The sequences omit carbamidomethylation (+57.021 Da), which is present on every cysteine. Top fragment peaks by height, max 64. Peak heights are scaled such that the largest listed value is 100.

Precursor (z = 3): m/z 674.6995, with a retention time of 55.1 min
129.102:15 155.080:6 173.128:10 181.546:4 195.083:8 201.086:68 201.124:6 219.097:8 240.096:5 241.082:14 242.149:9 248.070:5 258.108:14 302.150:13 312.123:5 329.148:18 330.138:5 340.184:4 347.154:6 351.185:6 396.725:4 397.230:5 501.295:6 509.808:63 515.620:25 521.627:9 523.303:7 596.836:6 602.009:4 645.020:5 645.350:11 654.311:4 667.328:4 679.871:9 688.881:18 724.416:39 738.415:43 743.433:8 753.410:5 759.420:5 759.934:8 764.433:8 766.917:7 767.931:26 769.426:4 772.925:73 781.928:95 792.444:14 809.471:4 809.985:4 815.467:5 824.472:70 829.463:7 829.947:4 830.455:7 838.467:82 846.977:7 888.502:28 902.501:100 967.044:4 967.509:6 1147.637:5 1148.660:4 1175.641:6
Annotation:
mz,ion
219.097,y2 +EA
347.154,y3 +Q
351.185,b3 +GHR
340.184,b6++ +QLS
792.444,b7 +L
396.725,b7++
523.303,b9++ +PR
596.836,b10++ +F
688.881,b12++ +PS
738.415,b13++ +V
781.928,b14++ +S
838.467,b15++ +L
902.501,b16++ +Q
201.086,y2-H2O
329.148,y3-H2O
1175.641,b10-NH3
679.871,b12-H2O++
772.925,b14-H2O++
829.463,b15-H2O++
829.947,b15-NH3++
173.128,internal LS-CO
201.124,internal LS
240.096,internal QE-H2O
242.149,internal QL
258.108,internal QE
830.455,b15-NH3++ iso1
Putative IDs:
1) GHRQLSLPRFPSVSLQEA, 99%
PTMs: none
Chemical formula: C89H144N28O26
Calculated monoisotopic mass: 2021.0807 Da
Precursor mass error: -2.0 ppm
Explained intensity: 58%
Bond coverage: 10 of 17
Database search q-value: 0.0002
Protein: Proline-rich protein 4 (PRR4, Q16378)
Organism: Homo sapiens
Residues whose order the peaks leave open: G1-R3, Q4-S6, P8-R9, P11-S12, E17-A18

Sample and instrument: Organism of origin: Homo sapiens. Tear proteins reduced (DTT) and alkylated (IAA), passed through 10 kDa filter; filtrate peptides desalted on Strata-X SPE; nanoLC on Ultimate3000 with Orbitrap Eclipse, HCD-product-dependent ETD/EThcD; Byonic search. Recorded for this sample: material: tear fluid; extract: endogenous peptides (10 kDa filtrate). Data were acquired on peptides that had not been treated with a protease. The fragmentation method was HCD, and the measurements were made on Orbitrap Eclipse.